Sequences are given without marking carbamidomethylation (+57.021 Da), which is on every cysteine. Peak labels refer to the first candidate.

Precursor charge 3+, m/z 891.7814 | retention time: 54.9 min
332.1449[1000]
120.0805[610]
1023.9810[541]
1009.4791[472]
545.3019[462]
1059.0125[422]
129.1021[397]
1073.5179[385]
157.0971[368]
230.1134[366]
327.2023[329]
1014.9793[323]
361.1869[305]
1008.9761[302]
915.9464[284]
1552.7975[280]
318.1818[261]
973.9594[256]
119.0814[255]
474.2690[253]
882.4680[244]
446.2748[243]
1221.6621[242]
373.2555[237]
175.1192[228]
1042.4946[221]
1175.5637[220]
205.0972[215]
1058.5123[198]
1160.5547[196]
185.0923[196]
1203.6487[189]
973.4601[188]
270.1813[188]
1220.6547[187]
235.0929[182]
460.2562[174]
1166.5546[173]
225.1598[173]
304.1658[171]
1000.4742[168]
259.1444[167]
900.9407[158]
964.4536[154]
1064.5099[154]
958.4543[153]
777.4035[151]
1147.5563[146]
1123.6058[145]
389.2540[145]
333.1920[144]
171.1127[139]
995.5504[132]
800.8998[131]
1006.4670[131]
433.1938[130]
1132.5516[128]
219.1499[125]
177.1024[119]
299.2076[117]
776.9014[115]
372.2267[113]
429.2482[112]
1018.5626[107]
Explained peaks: none made
Ranking: no peptide assigned

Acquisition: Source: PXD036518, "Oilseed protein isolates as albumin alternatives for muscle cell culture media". Sample conditions: organism: Brassica napus; material: rapeseed protein isolate; extract: alkaline extraction, acid precipitation, soluble at pH 7.2, ultrafiltration 3 kDa. Protease for the digest: trypsin. Acquired on Orbitrap Exploris 480 with HCD.